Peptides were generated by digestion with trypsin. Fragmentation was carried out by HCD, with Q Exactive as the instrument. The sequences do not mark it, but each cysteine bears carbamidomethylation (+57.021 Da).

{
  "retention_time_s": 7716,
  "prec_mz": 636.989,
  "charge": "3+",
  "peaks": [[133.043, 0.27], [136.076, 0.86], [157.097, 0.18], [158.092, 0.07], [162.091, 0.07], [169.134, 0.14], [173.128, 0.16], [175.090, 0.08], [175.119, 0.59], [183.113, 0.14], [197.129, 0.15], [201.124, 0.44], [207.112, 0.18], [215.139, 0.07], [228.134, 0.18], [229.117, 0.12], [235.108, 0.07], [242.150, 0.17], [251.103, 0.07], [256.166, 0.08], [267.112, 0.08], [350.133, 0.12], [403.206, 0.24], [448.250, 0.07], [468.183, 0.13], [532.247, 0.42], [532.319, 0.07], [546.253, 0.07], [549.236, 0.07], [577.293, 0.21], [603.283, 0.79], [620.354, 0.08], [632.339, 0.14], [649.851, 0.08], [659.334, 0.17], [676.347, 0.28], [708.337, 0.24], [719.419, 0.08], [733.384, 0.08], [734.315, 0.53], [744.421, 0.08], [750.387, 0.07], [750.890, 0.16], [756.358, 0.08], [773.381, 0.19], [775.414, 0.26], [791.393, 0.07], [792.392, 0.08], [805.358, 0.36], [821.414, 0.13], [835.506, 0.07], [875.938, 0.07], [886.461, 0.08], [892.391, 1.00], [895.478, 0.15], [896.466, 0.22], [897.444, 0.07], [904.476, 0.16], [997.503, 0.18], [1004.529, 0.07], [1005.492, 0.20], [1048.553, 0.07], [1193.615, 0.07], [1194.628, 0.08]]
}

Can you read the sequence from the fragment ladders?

The neutral mass is 1907.945 Da for the 3+ precursor at m/z 636.989.

y-ion ladder, read starting at the C-terminus, from H2O plus a proton (19.018):
y1 175.119: +156.101 = R
y3 403.206: +228.087 = a gap, perhaps M + P, or N + N
y4 532.247: +129.041 = E
y5 603.283: +71.036 = A
y6 734.315: +131.032 = M
y7 805.358: +71.043 = A
y8 892.391: +87.033 = S
y9 1005.492: +113.101 = L/I
How far from the last y ion to MH+? 903.46 = a stretch of undetermined residues

b-ion series, N-terminus onward, starting at 1.007 (a proton):
b2 235.108: +234.101 = a gap, perhaps A + Y, or F + S, or H + P
b3 350.133: +115.025 = D
b(n) 791.393: +441.260 = a stretch of undetermined residues
b(n) 904.476: +113.083 = L/I

Combined: [234.101]D[441.260]LLSAMAE[228.087]R. These steps give only the mass of each gap. Any L could be I.

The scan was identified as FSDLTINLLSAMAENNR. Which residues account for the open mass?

The gap of 234.101 is FS, calculated 234.100.
The gap of 441.260 is LTIN, calculated 441.259.
The gap of 228.087 is NN, calculated 228.086.
Peptide mass: 1907.941 Da (calculated).

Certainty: 0.99
Matched peaks: 158.092 is y1-17, 173.128 is int(LS-28), 175.119 is y1, 183.113 is int(LS-18), 197.129 is int(LT-18), 201.124 is int(LS), 207.112 is a2, 215.139 is int(LT), 228.134 is int(IN), 229.117 is int(DL), 235.108 is b2, 350.133 is b3, 403.206 is y3, 532.247 is y4, 546.253 is b5-18, 603.283 is y5, 659.334 is b6-18, 734.315 is y6, 773.381 is b7-18, 791.393 is b7, 805.358 is y7, 886.461 is b8-18, 892.391 is y8, 904.476 is b8, 1005.492 is y9